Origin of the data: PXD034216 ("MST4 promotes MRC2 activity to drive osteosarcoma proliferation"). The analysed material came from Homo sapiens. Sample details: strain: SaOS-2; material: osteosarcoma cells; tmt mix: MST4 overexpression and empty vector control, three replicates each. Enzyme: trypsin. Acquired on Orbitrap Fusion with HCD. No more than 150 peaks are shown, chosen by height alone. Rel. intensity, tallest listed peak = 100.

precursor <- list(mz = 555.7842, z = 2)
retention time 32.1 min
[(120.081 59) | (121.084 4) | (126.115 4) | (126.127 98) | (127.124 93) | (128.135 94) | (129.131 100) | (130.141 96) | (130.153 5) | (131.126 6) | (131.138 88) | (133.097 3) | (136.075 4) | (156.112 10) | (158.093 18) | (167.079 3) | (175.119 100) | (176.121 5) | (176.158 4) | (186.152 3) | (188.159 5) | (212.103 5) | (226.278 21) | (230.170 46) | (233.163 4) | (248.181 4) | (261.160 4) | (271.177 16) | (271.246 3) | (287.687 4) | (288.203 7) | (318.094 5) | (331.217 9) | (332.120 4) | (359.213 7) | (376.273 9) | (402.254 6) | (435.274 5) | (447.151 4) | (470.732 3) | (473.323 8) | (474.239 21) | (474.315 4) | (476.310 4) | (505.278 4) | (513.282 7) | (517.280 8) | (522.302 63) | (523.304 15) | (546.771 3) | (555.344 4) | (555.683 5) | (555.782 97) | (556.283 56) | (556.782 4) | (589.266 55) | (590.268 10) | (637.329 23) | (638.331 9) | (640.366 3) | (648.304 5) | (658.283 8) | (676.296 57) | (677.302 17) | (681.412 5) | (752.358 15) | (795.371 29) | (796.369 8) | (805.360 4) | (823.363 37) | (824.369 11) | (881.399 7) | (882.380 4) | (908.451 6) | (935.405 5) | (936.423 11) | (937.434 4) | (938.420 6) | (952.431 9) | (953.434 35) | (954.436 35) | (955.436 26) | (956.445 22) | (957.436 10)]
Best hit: [TMT6plex]-EDDSFLR
P(correct): 99%
Modifications: a TMT 6/10/11-plex tag on the N-terminus
Precursor mass error: -1.6 ppm
Bonds covered: 6 of 6
From protein: DNA-directed RNA polymerase I subunit RPA2 (POLR1B, Q9H9Y6)
Precursor neutral mass: 1109.554 Da
Stretches of unproven order: none
Matched peaks:
ion	m/z
F immonium	120.081
F immonium 13C	121.084
reporter ion	126.115
reporter ion	126.127
reporter ion	127.124
reporter ion	128.135
reporter ion	129.131
reporter ion	130.141
reporter ion	131.138
y1-NH3	158.093
y1	175.119
y1 13C	176.121
tag ion	230.170
int FL-CO	233.163
int FL	261.160
y2-NH3	271.177
y2	288.203
int DDS	318.094
a1	331.217
b1	359.213
y3	435.274
b2	474.239
y4-NH3	505.278
y4	522.302
y4 13C	523.304
parent++	555.782
parent++ 13C	556.283
parent++ 13C2	556.782
b3	589.266
b3 13C	590.268
y5	637.329
y5 13C	638.331
a4	648.304
b4-H2O	658.283
b4	676.296
b4 13C	677.302
y6	752.358
a5	795.371
a5 13C	796.369
b5-H2O	805.360
b5	823.363
b5 13C	824.369